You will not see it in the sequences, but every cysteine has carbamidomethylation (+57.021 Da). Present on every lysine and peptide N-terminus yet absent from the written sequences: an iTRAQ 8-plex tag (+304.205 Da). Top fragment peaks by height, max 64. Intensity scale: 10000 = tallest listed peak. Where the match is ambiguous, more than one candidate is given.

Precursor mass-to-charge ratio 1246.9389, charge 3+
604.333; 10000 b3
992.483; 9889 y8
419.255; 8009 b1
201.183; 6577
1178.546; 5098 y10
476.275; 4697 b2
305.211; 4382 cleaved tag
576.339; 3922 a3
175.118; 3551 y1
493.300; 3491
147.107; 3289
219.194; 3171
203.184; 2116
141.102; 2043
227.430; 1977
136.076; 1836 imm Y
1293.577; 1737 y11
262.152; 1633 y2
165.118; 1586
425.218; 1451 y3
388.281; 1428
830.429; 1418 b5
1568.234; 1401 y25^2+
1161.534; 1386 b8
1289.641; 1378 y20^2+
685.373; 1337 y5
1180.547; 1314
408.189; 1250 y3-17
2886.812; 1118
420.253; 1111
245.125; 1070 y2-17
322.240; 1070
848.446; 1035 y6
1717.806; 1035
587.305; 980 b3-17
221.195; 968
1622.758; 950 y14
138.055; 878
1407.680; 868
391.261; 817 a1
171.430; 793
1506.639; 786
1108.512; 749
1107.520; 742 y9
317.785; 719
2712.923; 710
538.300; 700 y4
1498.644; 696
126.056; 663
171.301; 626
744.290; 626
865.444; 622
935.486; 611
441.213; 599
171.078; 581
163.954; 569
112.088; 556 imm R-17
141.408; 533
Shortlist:
1. NGQPESEDKYGTTTSQ(+0.98)LDADGSYFLYSR | 0.65
2. NGQPESEDKYGTTTSQLDADGSYFLYSR with an M+1 precursor | 0.25
Observed mass: 3737.795 Da

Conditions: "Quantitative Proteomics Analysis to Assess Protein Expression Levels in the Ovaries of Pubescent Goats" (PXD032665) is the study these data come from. Origin (species): Capra hircus. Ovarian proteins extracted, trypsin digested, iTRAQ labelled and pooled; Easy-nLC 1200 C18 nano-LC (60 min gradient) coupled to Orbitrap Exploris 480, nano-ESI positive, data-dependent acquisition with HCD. The digestion used trypsin.